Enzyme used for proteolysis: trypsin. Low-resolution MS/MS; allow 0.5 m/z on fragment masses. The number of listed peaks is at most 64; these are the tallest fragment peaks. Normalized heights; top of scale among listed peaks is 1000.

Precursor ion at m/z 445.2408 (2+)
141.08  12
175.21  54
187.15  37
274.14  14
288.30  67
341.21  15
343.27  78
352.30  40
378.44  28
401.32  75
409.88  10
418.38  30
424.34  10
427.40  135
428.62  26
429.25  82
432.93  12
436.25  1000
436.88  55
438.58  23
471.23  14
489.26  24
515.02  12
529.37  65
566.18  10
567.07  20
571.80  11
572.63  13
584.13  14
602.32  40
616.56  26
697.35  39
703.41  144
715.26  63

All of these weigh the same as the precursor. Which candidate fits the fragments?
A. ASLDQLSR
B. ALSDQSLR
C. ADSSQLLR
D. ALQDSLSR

Choice C (ADSSQLLR). Counting the matched b and y ions gives 4 for A, 6 for B, 13 for C and 5 for D.

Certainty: 0.99
Annotation:
* 175.21 = y(1)
* 187.15 = b(2)
* 274.14 = b(3)
* 288.30 = y(2)
* 352.30 = y(6)++
* 401.32 = y(3)
* 436.25 = precursor-H2O++
* 471.23 = b(5)-H2O
* 489.26 = b(5)
* 529.37 = y(4)
* 602.32 = b(6)
* 616.56 = y(5)
* 697.35 = b(7)-H2O
* 703.41 = y(6)
* 715.26 = b(7)